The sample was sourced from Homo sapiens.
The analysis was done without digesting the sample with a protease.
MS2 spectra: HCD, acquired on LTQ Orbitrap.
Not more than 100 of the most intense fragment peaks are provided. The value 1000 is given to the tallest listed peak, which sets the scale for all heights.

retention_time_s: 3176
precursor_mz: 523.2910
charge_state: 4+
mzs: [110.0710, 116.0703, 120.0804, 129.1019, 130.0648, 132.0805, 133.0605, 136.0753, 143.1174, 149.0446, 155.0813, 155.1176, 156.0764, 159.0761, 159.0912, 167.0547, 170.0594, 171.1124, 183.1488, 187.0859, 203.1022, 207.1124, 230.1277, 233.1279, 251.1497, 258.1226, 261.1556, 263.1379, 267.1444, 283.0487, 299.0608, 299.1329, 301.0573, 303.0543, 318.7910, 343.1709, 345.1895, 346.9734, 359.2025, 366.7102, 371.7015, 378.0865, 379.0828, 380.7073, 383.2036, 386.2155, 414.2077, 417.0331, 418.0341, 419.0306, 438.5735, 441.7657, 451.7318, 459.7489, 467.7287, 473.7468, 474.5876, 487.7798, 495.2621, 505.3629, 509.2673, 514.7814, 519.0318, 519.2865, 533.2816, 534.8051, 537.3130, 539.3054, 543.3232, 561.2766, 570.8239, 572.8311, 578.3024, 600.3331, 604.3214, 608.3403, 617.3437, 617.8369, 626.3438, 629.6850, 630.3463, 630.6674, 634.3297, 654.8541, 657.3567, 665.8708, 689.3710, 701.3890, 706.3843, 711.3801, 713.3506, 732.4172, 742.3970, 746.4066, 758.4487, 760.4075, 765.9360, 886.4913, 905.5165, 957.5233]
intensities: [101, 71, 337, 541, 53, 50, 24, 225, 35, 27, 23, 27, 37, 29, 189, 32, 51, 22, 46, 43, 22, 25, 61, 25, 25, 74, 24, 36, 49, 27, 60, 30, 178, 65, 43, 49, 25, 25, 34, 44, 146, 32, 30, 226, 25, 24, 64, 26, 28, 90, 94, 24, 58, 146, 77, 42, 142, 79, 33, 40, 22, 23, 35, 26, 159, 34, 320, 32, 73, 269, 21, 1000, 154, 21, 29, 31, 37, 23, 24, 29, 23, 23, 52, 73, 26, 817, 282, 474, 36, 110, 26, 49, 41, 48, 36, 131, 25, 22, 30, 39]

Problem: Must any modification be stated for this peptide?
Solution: Negative.

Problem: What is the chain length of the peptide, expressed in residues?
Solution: 18 residues long.

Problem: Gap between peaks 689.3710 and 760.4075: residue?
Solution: The gap is 71.0365, which matches alanine (A), residue mass 71.0371.

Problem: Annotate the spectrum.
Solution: 572.8311 is y10(2+) | 665.8708 is y11(2+) | 701.3890 is y12(2+) | 120.0804 is imm. F | 537.3130 is y9(2+) | 689.3710 is b6 | 561.2766 is b5 | 380.7073 is b7(2+) | 159.0912 is imm. W | 533.2816 is a5 | 371.7015 is b7-18(2+) | 760.4075 is b7 | 487.7798 is y8(2+) | 258.1226 is int. AW | 116.0703 is y1 | 414.2077 is b4 | 230.1277 is int. AW-28 | 634.3297 is y5 | 343.1709 is b3 | 732.4172 is a7 | 473.7468 is b8(2+) | 742.3970 is b7-18 | 957.5233 is y8-17 | 263.1379 is y2 | 519.0318 is prec-17(4+) | 143.1174 is int. AV-28 | 159.0761 is a2 | 657.3567 is y11-17(2+) | 519.2865 is prec-17(4+) 13C | 345.1895 is b6(2+) | 386.2155 is a4 | 509.2673 is b9(2+) | 886.4913 is y7-17 | 171.1124 is int. AV

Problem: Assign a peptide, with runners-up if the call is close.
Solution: GERAFKAWAVARLSQRFP
ID confidence: almost certain, 99%
Not ruled out: none

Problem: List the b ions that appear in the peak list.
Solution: b3, b4, b5, b6, b7, b8 and b9.

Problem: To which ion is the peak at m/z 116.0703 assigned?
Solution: m/z 116.0703 is identified as y1, representing the last residue (P), charge 1+.

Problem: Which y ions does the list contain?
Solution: y1, y2, y5, y8, y9, y10, y11 and y12.